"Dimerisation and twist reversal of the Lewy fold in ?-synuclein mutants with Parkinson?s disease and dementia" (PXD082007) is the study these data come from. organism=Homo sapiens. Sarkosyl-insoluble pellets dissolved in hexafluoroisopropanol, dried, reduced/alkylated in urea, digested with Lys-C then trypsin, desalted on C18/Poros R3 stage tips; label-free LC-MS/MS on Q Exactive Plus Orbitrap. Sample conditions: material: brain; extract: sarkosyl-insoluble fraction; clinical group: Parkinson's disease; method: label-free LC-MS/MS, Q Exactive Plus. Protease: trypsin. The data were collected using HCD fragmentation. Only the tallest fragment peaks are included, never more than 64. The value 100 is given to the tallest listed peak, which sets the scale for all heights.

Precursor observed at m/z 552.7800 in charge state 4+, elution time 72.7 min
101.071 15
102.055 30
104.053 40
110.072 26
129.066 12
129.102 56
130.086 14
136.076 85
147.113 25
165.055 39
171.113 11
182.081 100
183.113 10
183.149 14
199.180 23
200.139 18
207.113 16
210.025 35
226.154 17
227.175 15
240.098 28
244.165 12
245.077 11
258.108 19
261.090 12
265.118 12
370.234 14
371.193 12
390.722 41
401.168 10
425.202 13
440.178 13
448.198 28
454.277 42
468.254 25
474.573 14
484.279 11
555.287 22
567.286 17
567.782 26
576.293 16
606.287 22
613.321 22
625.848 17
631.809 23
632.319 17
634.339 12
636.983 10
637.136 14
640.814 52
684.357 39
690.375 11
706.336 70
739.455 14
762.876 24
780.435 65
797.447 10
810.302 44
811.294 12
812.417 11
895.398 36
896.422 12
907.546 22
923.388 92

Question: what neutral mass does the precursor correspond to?
Result 2207.091 Da; calc: (m/z − 1.00728) × 4.

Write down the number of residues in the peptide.
The peptide has 19 residues.

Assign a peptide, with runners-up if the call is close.
LLEQEALMEQQDPKSPSHK
Probability correct: 99%

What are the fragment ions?
101.071 imm Q
102.055 imm E
104.053 imm M
110.072 imm H
129.102 y1-H2O
130.086 y1-NH3
147.113 y1
199.180 a2
227.175 b2
371.193 int LEQ
390.722 y7 2+
468.254 y4
484.279 b4
555.287 y5
567.286 y10-H2O 2+
567.782 y10-NH3 2+
576.293 y10 2+
613.321 b5
631.809 y11-H2O 2+
640.814 y11 2+
684.357 b6
706.336 y12 2+
762.876 y13 2+
780.435 y7
797.447 b7

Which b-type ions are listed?
b2, b4, b5, b6 and b7.

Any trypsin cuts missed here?
Yes: after K14 (1 in all).

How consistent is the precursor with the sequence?
Theory gives m/z 552.7796; the error is then +0.8 ppm.

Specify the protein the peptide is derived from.
Formin-like protein 2 (FMNL2, Q96PY5), residues 1002 to 1020.